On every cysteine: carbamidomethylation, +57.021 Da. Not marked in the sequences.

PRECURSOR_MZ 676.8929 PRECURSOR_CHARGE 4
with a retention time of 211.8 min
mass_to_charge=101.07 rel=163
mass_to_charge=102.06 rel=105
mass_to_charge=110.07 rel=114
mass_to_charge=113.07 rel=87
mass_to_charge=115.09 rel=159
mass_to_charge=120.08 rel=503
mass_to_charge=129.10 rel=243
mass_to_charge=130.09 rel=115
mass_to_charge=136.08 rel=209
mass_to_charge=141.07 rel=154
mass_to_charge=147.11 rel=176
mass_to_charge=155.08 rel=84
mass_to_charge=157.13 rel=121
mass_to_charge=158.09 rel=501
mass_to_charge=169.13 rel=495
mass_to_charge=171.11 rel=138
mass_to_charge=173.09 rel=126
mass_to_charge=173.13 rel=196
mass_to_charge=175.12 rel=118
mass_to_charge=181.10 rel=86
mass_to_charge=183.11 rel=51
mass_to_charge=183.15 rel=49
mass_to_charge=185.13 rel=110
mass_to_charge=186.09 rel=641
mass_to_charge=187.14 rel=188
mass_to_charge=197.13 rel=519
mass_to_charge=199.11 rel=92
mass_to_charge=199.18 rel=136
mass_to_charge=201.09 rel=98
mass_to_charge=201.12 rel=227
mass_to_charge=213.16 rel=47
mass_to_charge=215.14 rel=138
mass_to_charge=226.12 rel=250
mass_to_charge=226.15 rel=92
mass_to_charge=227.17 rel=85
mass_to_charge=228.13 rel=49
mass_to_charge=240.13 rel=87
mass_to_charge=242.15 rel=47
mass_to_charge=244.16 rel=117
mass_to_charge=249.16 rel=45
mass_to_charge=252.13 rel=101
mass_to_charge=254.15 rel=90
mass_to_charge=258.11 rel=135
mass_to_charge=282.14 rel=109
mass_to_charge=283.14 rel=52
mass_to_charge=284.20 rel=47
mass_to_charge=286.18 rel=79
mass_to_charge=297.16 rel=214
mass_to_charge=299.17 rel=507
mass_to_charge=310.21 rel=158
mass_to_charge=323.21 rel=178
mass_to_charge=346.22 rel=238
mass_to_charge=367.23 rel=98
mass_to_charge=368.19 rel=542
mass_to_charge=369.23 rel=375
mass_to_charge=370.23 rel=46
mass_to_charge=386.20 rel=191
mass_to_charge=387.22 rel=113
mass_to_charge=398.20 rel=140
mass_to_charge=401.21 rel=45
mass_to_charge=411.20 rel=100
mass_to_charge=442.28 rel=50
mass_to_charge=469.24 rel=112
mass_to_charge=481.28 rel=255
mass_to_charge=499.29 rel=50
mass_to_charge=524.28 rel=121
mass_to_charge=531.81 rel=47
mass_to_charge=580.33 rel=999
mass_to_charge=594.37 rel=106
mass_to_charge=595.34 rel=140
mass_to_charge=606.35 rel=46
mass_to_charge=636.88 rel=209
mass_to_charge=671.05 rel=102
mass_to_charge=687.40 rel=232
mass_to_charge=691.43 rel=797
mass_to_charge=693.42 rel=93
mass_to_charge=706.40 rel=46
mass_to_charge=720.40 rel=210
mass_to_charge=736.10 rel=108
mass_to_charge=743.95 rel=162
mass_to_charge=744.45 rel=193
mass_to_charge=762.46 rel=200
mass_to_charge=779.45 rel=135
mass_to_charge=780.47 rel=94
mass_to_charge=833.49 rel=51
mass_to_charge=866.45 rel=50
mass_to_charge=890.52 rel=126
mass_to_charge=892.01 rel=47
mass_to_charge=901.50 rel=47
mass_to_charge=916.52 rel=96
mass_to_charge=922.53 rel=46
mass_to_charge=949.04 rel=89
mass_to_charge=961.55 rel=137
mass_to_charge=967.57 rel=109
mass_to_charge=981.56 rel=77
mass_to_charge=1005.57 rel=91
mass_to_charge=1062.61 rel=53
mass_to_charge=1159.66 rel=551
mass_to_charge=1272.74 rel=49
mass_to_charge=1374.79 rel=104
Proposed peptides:
  NAISLPVIGGPQALTLPTAQAPPKPPR | 99%
Modifications: none | Formula: C123H206N34O34 | Theoretical neutral mass: 2703.5436 Da | Bond coverage: 21 of 26 | Taxon: Homo sapiens | Observed mass: 2703.542 Da
Annotation: 101.07 = imm. Q, 155.08 = int GP, 157.13 = int AI-CO, 158.09 = a2, 169.13 = int PV-CO, 171.11 = int IG, 173.09 = int TA, 173.13 = int IS-CO, 175.12 = y1, 181.10 = int PT-H2O, 183.11 = int IS-H2O, 185.13 = int AI, 186.09 = b2, 187.14 = int LT-CO, 197.13 = int PV, 199.11 = int PT, 201.12 = int IS, 213.16 = int VI, 215.14 = int LT, 226.12 = int PQ, 226.15 = int PK, 228.13 = int IGG, 249.16 = y4 2+, 282.14 = b3-NH3, 283.14 = int GPQ, 286.18 = int ALT, 297.16 = int PQA, 299.17 = b3, 310.21 = int LPV, 323.21 = int PPK, 346.22 = y6 2+, 367.23 = int PVIG, 368.19 = b4-H2O, 369.23 = y3, 386.20 = b4, 387.22 = y11 3+, 398.20 = int PTAQ, 469.24 = int PTAQA, 481.28 = y9 2+, 499.29 = b5, 531.81 = y10 2+, 580.33 = y11 2+, 594.37 = y5, 636.88 = y12 2+, 687.40 = y13 2+, 691.43 = y6, 736.10 = y22 3+, 743.95 = y14 2+, 744.45 = y14 2+ M+1, 762.46 = y7, 779.45 = y15 2+, 890.52 = y8, 892.01 = y17 2+, 922.53 = b10, 949.04 = y19 2+, 961.55 = y9, 1005.57 = y20 2+, 1062.61 = y10, 1159.66 = y11, 1272.74 = y12

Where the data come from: In terms of species, the sample is from Homo sapiens. The peptide ions were fragmented by HCD.